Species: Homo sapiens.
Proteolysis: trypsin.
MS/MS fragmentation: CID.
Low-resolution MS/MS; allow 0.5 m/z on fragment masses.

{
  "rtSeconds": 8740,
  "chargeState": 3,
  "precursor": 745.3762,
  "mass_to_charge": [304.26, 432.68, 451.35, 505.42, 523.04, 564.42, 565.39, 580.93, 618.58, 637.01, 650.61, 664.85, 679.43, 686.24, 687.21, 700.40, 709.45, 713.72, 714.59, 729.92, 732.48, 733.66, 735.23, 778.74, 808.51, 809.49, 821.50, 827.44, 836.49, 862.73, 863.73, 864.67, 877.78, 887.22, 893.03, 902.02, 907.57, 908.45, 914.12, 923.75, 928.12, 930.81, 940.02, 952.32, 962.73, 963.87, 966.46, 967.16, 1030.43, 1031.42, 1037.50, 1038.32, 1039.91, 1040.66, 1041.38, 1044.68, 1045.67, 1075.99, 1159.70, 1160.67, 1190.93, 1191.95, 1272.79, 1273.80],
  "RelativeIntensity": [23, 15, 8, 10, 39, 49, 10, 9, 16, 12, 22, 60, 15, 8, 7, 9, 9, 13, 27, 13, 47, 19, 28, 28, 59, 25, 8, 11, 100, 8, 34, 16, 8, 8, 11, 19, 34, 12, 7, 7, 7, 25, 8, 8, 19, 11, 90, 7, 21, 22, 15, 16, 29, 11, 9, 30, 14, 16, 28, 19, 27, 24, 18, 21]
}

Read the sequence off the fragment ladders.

The precursor ion (m/z 745.3762, charge 3+) has a neutral mass of 2233.107 Da.

y ladder, starting at 19.018 for water plus a proton, read from the C-terminus:
y2 304.26: +285.24 = perhaps E + R, or V + W (order unknown)
y4 564.42: +260.16 = perhaps E + M, or F + L/I, or L/I + M(+15.99), or P + Y (order unknown)
y5 679.43: +115.01 = D
y6 808.51: +129.08 = E
y7 907.57: +99.06 = V
y8 1044.68: +137.11 = H
y9 1159.70: +115.02 = D
y10 1272.79: +113.09 = L/I
Last y -> MH+ (whole peptide): 961.32 = an unread stretch

Take a proton (1.007) as the start and read the b series from the N-terminus:
b2 505.42: +504.41 = perhaps A + E, or L/I + S, or T + V, after taking off the terminal +304.21 (order unknown)
b3 618.58: +113.16 = L/I
b4 732.48: +113.90 = N
b5 863.73: +131.25 = M
b6 962.73: +99.00 = V
b7 1075.99: +113.26 = L/I
b8 1190.93: +114.94 = D

These singly charged ions give only part of the sequence: [504.41]LNMVLDHVED[260.16][285.24]. Read L as L or I.

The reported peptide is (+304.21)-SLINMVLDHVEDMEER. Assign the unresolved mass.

Gap 504.41 -> (+304.21)-SL (504.323)
Gap 260.16 -> ME (260.083)
Gap 285.24 -> ER (285.144)
The peptide's calculated mass is 2233.104 Da.

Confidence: 99%
Assignments:
mz,ion
304.26,y2
505.42,b2
523.04,y8 2+
564.42,y4
565.39,y4 M+1
618.58,b3
637.01,y10 2+
664.85,b9 2+
679.43,y5
732.48,b4
733.66,b4 M+1
778.74,b11 2+
808.51,y6
809.49,y6 M+1
863.73,b5
864.67,b5 M+1
907.57,y7
908.45,y7 M+1
962.73,b6
963.87,b6 M+1
966.46,b14 2+
1044.68,y8
1045.67,y8 M+1
1075.99,b7
1159.70,y9
1160.67,y9 M+1
1190.93,b8
1191.95,b8 M+1
1272.79,y10